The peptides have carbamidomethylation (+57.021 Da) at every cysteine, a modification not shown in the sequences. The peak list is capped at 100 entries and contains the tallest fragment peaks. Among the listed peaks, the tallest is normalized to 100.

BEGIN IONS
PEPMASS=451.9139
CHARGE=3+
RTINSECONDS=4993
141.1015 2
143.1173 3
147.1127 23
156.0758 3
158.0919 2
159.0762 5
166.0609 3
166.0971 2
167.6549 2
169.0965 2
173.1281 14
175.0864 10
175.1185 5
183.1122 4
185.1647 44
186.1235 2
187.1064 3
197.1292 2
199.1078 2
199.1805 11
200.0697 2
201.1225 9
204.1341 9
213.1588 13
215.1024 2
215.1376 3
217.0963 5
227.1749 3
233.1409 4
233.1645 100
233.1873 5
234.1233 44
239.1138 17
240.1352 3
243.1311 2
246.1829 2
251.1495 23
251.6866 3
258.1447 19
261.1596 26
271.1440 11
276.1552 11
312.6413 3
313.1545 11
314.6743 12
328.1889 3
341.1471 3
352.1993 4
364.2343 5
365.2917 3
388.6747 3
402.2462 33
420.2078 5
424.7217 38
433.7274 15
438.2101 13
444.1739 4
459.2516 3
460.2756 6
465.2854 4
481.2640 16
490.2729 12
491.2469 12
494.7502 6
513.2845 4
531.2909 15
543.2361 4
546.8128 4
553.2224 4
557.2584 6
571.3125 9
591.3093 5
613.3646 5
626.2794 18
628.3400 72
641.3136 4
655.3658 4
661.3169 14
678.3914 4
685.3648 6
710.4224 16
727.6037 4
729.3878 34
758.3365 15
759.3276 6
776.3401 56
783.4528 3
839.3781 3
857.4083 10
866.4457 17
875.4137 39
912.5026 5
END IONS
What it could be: {"NFLLHTPEGGLR": "99%"}
Modified residues: none
Elemental formula: C61H96N18O17
Precursor error: -0.2 ppm
Bond coverage: 8 of 11
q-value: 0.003
Protein match: Uncharacterized protein (Bd0644, Q6MQ41)
Organism: Bdellovibrio bacteriovorus
Observed mass: 1352.720 Da
Residues whose order the peaks leave open: N1-F2, G9-L11
Marked peaks: [(175.12, "y1"), (402.25, "y4"), (531.29, "y5"), (628.34, "y6"), (314.67, "y6^2+"), (729.39, "y7"), (866.45, "y8"), (433.73, "y8^2+"), (490.27, "y9^2+"), (546.81, "y10^2+"), (158.09, "y1-NH3"), (513.28, "y5-H2O"), (424.72, "y8-H2O^2+"), (481.26, "y9-H2O^2+"), (234.12, "a2"), (341.15, "int PEGG"), (352.20, "int LHT"), (364.23, "int LLH"), (465.29, "int LLHT")]

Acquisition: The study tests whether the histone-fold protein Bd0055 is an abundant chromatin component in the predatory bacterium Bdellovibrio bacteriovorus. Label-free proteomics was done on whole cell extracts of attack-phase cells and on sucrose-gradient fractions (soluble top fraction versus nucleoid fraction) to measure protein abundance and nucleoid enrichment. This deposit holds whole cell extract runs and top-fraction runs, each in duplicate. Sample details: organism: Bdellovibrio bacteriovorus; material: cells; extract: whole cell extract; method: Q Exactive, HCD, 120 min gradient. Peptides were generated by digestion with trypsin. Dissociation method: HCD.